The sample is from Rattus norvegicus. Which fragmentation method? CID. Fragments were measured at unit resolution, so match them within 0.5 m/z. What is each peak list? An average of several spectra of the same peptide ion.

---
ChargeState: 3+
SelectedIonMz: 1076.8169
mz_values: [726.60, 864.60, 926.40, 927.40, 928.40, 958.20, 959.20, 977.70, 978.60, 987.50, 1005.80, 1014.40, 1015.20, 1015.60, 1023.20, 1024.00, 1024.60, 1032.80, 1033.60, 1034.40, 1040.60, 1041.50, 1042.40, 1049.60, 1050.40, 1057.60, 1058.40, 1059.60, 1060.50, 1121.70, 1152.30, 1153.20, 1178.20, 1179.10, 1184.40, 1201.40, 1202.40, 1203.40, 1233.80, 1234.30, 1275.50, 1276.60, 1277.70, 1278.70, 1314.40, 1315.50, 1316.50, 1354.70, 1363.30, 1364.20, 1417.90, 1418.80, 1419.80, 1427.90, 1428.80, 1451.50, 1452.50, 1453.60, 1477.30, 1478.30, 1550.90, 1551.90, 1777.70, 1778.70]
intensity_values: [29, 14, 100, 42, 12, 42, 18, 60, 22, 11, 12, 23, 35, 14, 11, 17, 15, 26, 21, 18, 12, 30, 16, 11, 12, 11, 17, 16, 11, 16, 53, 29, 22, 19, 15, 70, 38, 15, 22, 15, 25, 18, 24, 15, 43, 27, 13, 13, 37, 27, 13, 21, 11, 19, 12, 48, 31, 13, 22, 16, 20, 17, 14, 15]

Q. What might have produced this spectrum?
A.
- KFVEGNAQLC[Carbamidomethyl]QPEYIHIC[Carbamidomethyl]DGSEEEYGR 99%

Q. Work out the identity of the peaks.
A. 926.40: y(8); 1201.40: y(10); 977.70: y(16)++; 1152.30: b(19)++; 1451.50: y(12); 1314.40: y(11); 958.20: b(16)++; 927.40: y(8) isotope; 1202.40: y(10) isotope; 1363.30: y(23)++; 1452.50: y(12) isotope; 1041.50: y(9) or y(17)++; 1315.50: y(11) isotope; 1275.50: b(11); 1277.70: y(21)++; 1014.40: b(17)++; 1178.20: y(19)++; 1477.30: y(25)++; 1550.90: y(26)++; 1427.90: y(24)++; 1276.60: b(11) isotope; 1121.70: y(18)++; 1184.40: y(10)-NH3; 1778.70: b(15) isotope; 1777.70: b(15); 864.60: y(14)++; 1417.90: b(24)++; 987.50: b(9)

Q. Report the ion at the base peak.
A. m/z 926.40 is y(8): the last 8 residues (GSEEEYGR), charge 1+.

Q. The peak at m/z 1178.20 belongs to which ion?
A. The peak at m/z 1178.20 is the ion y(19)++, which here means the last 19 residues (LCQPEYIHICDGSEEEYGR), charge 2+.